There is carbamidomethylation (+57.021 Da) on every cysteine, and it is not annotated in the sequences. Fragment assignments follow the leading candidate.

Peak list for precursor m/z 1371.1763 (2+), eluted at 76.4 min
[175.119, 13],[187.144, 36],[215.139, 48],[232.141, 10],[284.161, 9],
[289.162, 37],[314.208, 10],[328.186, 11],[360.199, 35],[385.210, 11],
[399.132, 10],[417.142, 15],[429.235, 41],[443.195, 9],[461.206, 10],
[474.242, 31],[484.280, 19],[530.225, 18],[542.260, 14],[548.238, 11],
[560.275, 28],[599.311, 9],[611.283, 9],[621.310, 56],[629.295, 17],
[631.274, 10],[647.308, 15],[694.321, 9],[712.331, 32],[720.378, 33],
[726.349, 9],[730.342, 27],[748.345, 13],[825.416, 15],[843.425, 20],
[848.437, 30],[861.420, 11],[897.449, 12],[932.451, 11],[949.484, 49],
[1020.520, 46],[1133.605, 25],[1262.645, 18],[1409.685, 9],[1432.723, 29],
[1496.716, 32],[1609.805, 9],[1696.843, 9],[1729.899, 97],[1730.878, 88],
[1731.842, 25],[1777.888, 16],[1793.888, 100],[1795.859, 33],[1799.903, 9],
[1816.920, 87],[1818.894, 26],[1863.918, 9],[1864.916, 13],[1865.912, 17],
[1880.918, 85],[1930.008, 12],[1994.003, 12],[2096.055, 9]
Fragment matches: none made
Match: unassigned

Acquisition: Protease used: trypsin. Spectra were acquired by HCD fragmentation; the instrument was Orbitrap Exploris 480.